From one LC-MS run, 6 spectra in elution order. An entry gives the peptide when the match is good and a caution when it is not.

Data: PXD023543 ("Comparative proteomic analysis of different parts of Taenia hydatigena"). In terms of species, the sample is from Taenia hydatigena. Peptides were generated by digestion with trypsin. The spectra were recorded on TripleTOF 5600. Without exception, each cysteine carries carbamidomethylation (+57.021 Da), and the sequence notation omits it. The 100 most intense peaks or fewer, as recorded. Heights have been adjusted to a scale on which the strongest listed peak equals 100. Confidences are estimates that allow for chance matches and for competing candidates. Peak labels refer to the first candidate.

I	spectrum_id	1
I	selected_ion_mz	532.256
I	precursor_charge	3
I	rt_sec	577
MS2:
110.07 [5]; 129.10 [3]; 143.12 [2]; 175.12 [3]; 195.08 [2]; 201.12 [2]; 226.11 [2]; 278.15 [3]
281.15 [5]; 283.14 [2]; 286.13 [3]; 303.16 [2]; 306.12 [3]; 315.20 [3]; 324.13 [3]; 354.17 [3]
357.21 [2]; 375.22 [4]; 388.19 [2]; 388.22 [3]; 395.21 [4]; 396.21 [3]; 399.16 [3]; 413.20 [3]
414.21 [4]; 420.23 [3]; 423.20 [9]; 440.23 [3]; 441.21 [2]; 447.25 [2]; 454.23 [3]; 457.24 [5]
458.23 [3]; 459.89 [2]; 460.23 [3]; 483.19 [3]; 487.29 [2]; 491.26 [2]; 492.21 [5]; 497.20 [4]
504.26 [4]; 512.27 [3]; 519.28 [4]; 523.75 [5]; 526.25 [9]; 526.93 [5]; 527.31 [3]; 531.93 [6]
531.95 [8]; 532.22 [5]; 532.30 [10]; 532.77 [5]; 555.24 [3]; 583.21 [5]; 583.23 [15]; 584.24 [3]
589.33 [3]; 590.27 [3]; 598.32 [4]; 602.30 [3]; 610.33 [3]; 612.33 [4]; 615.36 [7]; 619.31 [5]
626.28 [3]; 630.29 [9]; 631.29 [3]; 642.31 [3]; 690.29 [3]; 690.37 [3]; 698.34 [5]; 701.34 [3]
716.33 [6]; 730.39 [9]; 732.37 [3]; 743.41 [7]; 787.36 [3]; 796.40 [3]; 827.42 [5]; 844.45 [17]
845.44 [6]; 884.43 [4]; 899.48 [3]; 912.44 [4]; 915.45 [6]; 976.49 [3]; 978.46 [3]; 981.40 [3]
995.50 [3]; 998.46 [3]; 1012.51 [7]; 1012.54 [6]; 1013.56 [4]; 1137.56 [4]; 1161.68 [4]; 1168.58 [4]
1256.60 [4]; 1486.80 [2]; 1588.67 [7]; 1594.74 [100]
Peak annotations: {"388.22": "y(4)", "730.39": "y(6)", "844.45": "y(7)", "1012.54": "y(9)", "324.13": "b(3)", "423.20": "b(4)", "583.23": "b(5)", "827.42": "y(7)-NH3", "414.21": "y(7)-NH3++", "995.50": "y(9)-NH3", "306.12": "b(3)-H2O", "395.21": "a(4)", "555.24": "a(5)", "526.25": "parent-H2O+++", "110.07": "H immonium"}
Best hit: HGEVCPANWRPGSK 75%
Precursor neutral mass: 1593.746 Da

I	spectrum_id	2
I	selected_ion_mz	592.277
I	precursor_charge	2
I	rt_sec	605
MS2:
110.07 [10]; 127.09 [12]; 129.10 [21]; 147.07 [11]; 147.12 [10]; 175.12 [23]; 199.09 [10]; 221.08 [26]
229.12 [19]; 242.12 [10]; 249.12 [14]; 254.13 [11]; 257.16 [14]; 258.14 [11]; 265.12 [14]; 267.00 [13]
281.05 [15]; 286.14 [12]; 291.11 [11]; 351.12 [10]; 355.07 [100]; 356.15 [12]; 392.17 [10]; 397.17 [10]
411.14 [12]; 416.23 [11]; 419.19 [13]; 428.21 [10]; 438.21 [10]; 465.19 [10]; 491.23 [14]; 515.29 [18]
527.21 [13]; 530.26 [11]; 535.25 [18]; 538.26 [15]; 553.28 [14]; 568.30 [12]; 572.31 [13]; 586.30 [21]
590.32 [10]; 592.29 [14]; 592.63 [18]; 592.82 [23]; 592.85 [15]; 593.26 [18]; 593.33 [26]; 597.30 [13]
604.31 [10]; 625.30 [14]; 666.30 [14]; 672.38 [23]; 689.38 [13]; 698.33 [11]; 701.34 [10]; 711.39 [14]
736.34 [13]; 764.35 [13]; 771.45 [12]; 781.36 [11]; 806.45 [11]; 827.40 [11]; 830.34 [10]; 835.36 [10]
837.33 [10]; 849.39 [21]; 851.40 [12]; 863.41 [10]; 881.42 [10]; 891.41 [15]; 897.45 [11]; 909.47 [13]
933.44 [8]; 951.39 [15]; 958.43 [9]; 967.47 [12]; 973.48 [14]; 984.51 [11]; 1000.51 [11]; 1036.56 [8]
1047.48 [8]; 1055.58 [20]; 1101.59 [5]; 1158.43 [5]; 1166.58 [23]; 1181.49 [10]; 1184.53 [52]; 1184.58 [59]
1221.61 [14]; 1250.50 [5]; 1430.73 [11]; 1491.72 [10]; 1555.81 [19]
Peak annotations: -
Best hit: no confident match
Precursor neutral mass: 1182.539 Da

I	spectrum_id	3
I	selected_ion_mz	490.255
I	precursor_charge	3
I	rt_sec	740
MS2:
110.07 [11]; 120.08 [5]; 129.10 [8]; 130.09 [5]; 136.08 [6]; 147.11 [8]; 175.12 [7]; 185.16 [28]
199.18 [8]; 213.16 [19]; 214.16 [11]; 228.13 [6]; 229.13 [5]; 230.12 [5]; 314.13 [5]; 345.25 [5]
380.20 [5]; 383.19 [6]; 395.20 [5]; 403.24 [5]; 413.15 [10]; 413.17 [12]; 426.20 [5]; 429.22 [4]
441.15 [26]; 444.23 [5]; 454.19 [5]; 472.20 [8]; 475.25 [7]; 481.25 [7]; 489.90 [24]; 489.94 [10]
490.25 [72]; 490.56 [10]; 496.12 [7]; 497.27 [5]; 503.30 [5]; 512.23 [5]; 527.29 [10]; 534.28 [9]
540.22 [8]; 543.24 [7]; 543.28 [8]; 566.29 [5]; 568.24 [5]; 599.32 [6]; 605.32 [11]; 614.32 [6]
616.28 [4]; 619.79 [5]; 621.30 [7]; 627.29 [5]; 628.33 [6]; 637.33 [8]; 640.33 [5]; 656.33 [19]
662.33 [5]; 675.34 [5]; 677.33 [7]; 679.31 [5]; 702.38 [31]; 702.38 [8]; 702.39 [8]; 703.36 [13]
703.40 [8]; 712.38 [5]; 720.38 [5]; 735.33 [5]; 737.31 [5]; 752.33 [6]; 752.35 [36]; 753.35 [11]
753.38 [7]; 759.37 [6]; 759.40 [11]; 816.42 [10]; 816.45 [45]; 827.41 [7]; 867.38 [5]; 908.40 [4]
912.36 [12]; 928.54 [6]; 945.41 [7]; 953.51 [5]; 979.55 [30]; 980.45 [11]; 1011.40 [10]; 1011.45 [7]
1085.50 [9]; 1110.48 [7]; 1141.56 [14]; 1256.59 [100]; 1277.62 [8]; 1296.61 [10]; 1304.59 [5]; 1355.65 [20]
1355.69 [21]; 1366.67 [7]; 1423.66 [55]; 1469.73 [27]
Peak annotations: {"147.11": "y(1)", "345.25": "y(3)", "816.45": "y(8)", "953.51": "y(9)", "1141.56": "y(11)", "1256.59": "y(12)", "1355.65": "y(13)", "213.16": "b(2)", "130.09": "y(1)-NH3", "702.38": "y(7)-NH3", "619.79": "y(12)-H2O++", "185.16": "a(2)", "490.25": "parent+++", "441.15": "internal-DMGH", "472.20": "internal-PTSAD", "110.07": "H immonium"}
Best hit: LVDMGHPTSADVVK 60%
Precursor neutral mass: 1467.743 Da

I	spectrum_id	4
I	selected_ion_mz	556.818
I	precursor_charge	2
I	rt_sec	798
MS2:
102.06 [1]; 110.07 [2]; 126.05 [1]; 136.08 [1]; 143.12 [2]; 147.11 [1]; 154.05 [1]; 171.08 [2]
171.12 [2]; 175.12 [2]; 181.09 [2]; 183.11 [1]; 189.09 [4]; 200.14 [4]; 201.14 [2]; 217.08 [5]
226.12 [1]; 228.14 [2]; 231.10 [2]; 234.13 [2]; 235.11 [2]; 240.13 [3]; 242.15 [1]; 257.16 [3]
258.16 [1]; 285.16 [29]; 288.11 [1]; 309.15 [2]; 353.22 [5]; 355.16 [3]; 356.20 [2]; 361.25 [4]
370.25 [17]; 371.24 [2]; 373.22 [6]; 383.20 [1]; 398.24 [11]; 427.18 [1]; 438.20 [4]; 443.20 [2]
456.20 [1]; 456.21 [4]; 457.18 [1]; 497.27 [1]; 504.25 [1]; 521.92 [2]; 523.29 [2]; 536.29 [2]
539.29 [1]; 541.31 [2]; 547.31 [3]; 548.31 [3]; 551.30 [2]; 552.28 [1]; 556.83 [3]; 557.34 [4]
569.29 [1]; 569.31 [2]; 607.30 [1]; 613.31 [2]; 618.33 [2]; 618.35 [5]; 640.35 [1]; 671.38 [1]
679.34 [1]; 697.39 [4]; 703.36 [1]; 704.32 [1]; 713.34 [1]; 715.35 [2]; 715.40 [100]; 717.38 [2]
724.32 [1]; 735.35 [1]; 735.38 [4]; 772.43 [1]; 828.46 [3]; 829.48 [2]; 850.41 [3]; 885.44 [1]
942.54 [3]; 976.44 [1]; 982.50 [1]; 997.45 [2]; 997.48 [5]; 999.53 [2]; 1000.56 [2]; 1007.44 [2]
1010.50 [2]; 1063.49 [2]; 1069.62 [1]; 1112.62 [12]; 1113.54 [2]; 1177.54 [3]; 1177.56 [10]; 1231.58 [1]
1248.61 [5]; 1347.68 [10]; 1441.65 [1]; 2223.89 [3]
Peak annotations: {"147.11": "y(1)", "361.25": "y(3)", "547.31": "y(5)", "618.35": "y(6)", "715.40": "y(7)", "942.54": "y(9)", "999.53": "y(10)", "285.16": "b(3)", "398.24": "b(4)", "697.39": "y(7)-H2O", "982.50": "y(10)-NH3", "735.38": "b(8)-NH3", "143.12": "a(2)", "257.16": "a(3)", "370.25": "a(4)", "548.31": "parent-NH3++", "200.14": "internal-NI-CO", "226.12": "internal-PAG", "228.14": "internal-NI", "355.16": "internal-PAGE", "456.21": "internal-PAGET"}
Best hit: LGNIPAGETIK 95%
PTMs: none; Calculated monoisotopic mass: 1111.6237 Da; Share of listed intensity explained: 53%; From protein: VWFA domain-containing protein (TASK_LOCUS3047, A0A0R3W052); Precursor neutral mass: 1111.621 Da

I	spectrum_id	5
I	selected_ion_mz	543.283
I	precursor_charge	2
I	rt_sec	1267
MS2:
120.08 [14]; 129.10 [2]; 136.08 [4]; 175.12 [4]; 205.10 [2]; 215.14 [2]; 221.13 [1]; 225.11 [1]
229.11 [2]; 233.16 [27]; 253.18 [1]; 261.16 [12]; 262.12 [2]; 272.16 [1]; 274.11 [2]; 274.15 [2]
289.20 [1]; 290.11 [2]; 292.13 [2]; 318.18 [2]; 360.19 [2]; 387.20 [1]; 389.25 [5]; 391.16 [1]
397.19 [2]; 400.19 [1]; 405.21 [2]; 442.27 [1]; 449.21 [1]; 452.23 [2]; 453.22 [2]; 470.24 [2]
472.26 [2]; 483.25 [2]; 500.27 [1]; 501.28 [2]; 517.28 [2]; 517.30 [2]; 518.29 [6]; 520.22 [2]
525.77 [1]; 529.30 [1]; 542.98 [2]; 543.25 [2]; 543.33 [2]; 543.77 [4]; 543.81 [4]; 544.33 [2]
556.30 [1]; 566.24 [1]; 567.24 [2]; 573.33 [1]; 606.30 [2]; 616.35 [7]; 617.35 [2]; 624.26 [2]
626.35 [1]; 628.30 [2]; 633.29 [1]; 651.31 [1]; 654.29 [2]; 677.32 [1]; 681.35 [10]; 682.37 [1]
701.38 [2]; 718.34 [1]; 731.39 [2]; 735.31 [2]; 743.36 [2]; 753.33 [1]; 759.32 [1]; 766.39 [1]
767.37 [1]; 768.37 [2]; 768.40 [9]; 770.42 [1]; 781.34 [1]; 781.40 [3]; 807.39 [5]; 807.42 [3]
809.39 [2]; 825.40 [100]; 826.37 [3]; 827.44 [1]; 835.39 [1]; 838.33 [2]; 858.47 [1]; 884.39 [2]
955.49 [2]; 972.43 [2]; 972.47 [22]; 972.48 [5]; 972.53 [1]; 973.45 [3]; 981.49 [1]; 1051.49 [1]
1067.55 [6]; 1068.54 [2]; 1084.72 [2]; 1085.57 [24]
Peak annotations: -
Best hit: no reliable match
Precursor neutral mass: 1084.551 Da

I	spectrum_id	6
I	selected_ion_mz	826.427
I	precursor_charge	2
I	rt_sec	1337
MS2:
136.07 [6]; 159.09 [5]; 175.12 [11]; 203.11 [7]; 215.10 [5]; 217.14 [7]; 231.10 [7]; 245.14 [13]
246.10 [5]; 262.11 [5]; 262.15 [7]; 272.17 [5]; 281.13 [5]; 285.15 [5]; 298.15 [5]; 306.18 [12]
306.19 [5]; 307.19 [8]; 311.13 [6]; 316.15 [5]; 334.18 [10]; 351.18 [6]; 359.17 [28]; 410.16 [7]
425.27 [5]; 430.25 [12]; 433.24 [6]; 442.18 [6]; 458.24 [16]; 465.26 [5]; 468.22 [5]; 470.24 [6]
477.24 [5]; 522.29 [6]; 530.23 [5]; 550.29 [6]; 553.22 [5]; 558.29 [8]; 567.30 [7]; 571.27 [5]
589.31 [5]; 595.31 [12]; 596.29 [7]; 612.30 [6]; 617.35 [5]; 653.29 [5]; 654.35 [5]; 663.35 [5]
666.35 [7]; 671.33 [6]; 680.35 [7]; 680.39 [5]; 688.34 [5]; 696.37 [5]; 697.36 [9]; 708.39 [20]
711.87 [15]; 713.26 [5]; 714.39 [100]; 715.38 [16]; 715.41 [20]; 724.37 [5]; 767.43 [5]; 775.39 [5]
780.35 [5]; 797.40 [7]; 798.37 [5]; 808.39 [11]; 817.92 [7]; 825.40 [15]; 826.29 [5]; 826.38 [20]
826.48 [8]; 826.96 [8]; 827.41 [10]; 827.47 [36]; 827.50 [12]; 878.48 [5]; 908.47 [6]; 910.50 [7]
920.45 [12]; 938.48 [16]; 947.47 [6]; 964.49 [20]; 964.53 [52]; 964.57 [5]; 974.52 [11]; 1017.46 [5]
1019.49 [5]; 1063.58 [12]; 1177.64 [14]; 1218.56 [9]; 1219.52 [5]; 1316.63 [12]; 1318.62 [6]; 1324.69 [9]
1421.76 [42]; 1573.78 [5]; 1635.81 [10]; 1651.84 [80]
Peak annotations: {"175.12": "y(1)", "714.39": "y(7)", "964.53": "y(9)", "1063.58": "y(10)", "1177.64": "y(11)", "1324.69": "y(12)", "1421.76": "y(13)", "231.10": "b(2)", "688.34": "b(6)", "938.48": "b(8)", "696.37": "y(7)-H2O", "697.36": "y(7)-NH3", "654.35": "y(12)-NH3++", "920.45": "b(8)-H2O", "203.11": "a(2)", "817.92": "parent-NH3++", "1651.84": "parent", "351.18": "internal-NVH", "359.17": "internal-PFN", "458.24": "internal-PFNV", "708.39": "internal-PFNVHL"}
Best hit: TEPFNVHLPGGSQIR 95%
PTMs: none; Calculated monoisotopic mass: 1650.8478 Da; Share of listed intensity explained: 43%; Precursor neutral mass: 1650.839 Da